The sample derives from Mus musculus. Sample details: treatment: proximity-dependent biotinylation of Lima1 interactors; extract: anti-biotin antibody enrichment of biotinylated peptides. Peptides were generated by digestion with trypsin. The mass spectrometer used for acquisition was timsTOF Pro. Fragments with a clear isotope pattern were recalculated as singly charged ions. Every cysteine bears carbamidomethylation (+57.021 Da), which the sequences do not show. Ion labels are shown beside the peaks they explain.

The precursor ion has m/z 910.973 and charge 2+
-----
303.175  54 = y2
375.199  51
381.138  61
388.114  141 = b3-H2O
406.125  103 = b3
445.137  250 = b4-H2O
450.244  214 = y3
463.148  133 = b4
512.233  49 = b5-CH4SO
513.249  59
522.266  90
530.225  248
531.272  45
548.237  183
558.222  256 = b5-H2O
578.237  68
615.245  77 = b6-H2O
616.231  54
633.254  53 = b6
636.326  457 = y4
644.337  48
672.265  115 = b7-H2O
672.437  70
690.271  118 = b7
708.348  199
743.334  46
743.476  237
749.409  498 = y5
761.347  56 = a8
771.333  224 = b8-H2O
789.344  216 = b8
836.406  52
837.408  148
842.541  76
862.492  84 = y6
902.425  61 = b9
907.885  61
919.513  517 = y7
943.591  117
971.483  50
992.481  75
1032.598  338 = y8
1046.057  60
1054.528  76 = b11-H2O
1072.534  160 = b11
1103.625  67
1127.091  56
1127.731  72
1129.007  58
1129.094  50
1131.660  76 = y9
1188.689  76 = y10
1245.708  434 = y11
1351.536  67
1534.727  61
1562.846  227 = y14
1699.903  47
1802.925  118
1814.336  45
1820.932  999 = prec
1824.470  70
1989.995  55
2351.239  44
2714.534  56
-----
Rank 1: EEM(ox)GIGGVLGLLWFQR
P(correct): 0.99
Theoretical neutral mass: 1819.9291 Da
Cleavages seen: 13 of 15
Order taken from the database: Q15-R16